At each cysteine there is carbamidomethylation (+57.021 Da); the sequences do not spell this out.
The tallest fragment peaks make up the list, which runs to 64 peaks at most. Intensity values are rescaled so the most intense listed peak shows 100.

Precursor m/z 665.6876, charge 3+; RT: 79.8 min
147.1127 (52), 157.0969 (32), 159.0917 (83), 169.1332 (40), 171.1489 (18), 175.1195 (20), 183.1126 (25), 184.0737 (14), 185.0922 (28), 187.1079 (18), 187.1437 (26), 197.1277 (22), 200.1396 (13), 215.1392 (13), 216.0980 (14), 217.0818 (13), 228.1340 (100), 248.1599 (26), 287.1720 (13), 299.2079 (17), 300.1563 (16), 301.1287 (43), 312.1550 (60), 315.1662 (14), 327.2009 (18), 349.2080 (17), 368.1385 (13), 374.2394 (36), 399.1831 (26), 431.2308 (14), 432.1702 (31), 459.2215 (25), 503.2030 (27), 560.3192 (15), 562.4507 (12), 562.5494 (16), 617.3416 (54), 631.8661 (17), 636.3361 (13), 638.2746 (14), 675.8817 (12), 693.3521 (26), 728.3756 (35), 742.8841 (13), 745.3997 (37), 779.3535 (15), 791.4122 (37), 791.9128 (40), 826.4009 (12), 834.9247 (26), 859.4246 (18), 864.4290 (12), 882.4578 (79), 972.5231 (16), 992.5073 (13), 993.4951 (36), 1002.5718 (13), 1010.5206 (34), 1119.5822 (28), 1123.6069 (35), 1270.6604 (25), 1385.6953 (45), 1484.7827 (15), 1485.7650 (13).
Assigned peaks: 147.1127: y1 +K, 374.2394: y4 +GGI, 560.3192: y5 +W, 617.3416: y6 +G, 745.3997: y7 +Q, 882.4578: y8 +H, 1010.5206: y9 +Q, 1123.6069: y10 +L, 1270.6604: y11 +F, 1385.6953: y12 +D, 693.3521: y12++, 742.8841: y13++ +V, 791.4122: y14++ +P, 834.9247: y15++ +S, 228.1340: b3 +AGV, 327.2009: b4 +V, 299.2079: y3-H2O, 728.3756: y7-NH3, 993.4951: y9-NH3, 859.4246: b17-H2O++, 200.1396: a3, 157.0969: int. GV, 169.1332: int. PV-CO, 185.0922: int. SP, 187.1079: int. VS, 197.1277: int. PV, 301.1287: int. GWG, 312.1550: int. PVD, 459.2215: int. PVDF, 159.0917: immonium W, 791.9128: y14++ 13C
First choice: AGVVSPVDFLQHQGWGGIK
ID confidence: 99%
PTMs: none
Theoretical neutral mass: 1994.0374 Da
Precursor error: +1.8 ppm
Explained intensity: 67%
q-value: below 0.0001
Measured neutral mass: 1994.041 Da
Stretches of unproven order: A1-V3, G16-I18

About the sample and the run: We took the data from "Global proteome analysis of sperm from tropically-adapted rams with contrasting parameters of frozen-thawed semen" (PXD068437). Sample: Ovis aries. Conditions of this sample: strain: hair sheep. Proteins were digested with trypsin. Instrument = Q Exactive Plus.